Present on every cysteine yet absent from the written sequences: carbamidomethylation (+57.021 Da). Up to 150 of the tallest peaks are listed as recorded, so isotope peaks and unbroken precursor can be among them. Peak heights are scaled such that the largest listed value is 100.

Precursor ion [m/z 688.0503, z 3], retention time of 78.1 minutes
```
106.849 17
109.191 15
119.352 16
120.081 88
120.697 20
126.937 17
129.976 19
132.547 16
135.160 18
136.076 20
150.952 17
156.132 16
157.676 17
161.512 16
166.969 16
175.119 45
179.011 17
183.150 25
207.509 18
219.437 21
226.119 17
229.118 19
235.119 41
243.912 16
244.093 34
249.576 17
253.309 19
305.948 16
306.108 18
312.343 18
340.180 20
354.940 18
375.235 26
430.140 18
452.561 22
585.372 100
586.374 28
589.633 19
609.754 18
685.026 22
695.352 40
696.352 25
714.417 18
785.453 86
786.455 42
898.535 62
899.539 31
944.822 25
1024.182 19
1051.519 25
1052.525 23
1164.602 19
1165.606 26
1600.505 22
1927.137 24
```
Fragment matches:
175.119 → y1
375.235 → y3
585.372 → y5
714.417 → y6
785.453 → y7
898.535 → y8
235.119 → b2
695.352 → b6
1051.519 → b9
1164.602 → b10
229.118 → internal ID
244.093 → internal DQ
120.081 → immonium F
586.374 → y5 M+1
696.352 → b6 M+1
786.455 → y7 M+1
899.539 → y8 M+1
1052.525 → b9 M+1
1165.606 → b10 M+1
Hits:
1) HPLFEAIDQLLAEPLSIR: very high, 99%
Mass error: +1.5 ppm
Matched intensity: 54%
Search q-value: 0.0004
Residues whose order the peaks leave open: H1-P2, L3-A6, I7-Q9, P14-L15, S16-I17

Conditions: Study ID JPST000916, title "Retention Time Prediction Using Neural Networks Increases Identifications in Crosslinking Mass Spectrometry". Taxon: Escherichia coli. The sample: strain: K-12 BW25113; material: cell lysate (soluble high molecular weight proteome); treatment: crosslinked with disuccinimidyl suberate; extract: SEC fractions pooled, SCX and hSAX fractionation; fraction: SCX 18, hSAX 10. Protein cleavage by trypsin. MS/MS acquired on Q Exactive.